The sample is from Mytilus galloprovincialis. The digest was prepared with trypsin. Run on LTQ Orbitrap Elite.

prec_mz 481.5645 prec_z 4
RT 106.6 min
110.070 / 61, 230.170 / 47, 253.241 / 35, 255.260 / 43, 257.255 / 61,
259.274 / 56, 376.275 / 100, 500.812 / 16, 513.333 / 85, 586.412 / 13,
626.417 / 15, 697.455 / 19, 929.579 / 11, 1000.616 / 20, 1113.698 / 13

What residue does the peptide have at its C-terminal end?
Lysine (K).

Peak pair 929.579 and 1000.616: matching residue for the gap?
The spacing comes out at 71.037. That corresponds to alanine (A), residue mass 71.037.

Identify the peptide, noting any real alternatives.
[+229.1629]-K[+229.1629]VNEAILALHK[+229.1629] (0.99)

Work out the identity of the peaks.
ion	m/z
y1	376.275
y2	513.333
y3	626.417
y4	697.455
b4	929.579
b5	1000.616
b5^2	500.812
b6	1113.698
immonium H	110.070
tag ion	230.170